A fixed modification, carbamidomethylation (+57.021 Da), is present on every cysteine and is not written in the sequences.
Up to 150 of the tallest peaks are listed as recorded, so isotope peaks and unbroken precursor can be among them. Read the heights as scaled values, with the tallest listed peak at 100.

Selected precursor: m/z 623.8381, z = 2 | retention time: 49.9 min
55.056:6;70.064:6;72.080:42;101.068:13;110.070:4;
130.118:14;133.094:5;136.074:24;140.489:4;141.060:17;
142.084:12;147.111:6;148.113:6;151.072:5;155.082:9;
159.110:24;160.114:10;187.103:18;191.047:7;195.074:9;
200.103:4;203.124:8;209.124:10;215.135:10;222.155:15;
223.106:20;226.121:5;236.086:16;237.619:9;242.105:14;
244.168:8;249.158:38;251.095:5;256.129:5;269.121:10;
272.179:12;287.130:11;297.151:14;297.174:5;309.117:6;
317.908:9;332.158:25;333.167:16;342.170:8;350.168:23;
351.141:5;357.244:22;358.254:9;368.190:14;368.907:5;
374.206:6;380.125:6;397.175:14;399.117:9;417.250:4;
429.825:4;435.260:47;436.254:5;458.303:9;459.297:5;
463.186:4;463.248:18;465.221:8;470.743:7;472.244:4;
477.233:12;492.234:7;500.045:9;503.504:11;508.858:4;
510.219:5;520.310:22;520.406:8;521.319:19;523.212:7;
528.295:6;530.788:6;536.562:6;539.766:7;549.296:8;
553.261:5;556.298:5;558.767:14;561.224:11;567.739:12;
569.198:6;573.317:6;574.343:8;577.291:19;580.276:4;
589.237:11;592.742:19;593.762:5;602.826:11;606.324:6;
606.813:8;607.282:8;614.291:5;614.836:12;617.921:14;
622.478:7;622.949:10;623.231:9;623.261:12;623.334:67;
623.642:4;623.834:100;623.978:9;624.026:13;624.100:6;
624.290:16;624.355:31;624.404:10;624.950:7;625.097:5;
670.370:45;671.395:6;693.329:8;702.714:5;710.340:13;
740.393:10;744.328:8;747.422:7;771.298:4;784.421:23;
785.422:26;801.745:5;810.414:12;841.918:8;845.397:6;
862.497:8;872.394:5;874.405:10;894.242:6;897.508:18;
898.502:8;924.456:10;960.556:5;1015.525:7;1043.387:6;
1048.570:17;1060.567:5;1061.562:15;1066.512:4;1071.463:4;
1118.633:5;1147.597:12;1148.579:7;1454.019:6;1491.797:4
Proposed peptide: VSYINPDTPLK (0.99)
Monoisotopic mass: 1245.6605 Da | Mass error: +0.9 ppm | Matched intensity: 28% | Cleavages seen: 9 of 10 | Measured neutral mass: 1245.662 Da | Stretches of unproven order: P9-L10
Labelled peaks: 70.06: immonium P; 72.08: immonium V; 136.07: immonium Y; 147.11: y1; 159.11: a2; 187.10: b2; 332.16: b3-18; 350.17: b3; 357.24: y3; 458.30: y4; 463.25: b4; 530.79: y9(2+); 549.30: a5; 556.30: y5-17; 573.32: y5; 577.29: b5; 614.84: p-18(2+); 623.83: p(2+); 670.37: y6; 784.42: y7; 872.39: b8-18; 897.51: y8; 1060.57: y9; 1147.60: y10

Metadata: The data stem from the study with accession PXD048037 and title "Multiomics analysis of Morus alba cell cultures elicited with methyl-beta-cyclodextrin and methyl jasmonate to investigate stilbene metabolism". This sample is of Morus alba origin. Recorded for this sample: material: suspension culture cells; extract: total protein, phenol extraction, tryptic digest. Proteolysis: trypsin. Spectra were acquired by CID fragmentation; the instrument was 6550 iFunnel Q-TOF LC/MS.